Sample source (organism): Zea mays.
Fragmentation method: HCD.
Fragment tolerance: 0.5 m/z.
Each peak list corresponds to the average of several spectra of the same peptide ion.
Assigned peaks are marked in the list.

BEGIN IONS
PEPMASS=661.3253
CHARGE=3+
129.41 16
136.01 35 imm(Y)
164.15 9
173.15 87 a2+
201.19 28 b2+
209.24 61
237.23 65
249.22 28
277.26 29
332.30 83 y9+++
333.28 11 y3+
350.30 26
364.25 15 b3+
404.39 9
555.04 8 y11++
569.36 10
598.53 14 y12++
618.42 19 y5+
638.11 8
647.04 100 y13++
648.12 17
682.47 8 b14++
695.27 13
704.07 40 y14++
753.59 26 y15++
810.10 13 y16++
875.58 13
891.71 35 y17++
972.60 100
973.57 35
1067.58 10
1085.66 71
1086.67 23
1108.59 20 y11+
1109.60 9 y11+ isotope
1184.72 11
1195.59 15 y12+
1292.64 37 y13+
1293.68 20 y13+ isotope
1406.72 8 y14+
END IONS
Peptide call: TVYLVNPSGGGGFDERGEK (confidence 0.99)
Modifications: none; Calculated monoisotopic mass: 1980.9541 Da; Intensity explained: 53%; Bond coverage: 10 of 18; Stretches of unproven order: T1-V2, G11-D14, E15-R16, G17-K19